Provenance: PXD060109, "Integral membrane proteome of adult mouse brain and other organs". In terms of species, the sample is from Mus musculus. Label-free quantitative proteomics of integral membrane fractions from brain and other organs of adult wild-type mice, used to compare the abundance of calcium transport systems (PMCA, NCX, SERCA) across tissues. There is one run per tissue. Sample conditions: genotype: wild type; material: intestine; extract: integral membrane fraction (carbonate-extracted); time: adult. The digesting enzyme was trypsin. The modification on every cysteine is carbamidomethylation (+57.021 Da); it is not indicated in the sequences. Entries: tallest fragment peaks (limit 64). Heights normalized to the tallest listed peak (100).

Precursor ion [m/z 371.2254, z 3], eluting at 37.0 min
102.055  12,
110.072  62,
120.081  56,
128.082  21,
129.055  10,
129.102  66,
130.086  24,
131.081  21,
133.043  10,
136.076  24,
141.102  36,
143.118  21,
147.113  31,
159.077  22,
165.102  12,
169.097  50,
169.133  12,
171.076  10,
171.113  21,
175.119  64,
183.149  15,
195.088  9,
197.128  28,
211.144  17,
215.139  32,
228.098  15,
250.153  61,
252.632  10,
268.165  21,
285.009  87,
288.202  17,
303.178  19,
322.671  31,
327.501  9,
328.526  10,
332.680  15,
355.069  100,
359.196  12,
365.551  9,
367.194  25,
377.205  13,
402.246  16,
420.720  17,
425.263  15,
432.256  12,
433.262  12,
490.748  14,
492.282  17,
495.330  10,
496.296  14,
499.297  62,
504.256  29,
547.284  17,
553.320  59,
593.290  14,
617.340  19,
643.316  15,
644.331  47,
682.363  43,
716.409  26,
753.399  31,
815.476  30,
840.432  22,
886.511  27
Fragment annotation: {"129.10": "y1-18", "110.07": "imm H", "147.11": "y1", "815.48": "y7", "504.26": "y4", "886.51": "y8", "716.41": "y6", "367.19": "y3", "130.09": "y1-17", "136.08": "imm Y", "617.34": "y5", "492.28": "y9^2", "495.33": "b5", "328.53": "y9^3", "252.63": "y4^2", "365.55": "precursor-17^3"}
Best candidate: KPAVVLHGYK (0.99)
Formula: C53H86N14O12
Mass error: -0.5 ppm
Explained intensity: 24%
Protein: unspecific monooxygenase (Cyp2c66, Q5GLZ0)
Protein positions: 72-81
Species: Mus musculus
Residues whose order the peaks leave open: G8-Y9
Probably mixed in: LGTSAEGAHLR (3+), giving b2 171.11, y1 175.12, y2 288.20, y3 425.26, y4 496.30, y5 553.32, y6 682.36, y7 753.40, y8 840.43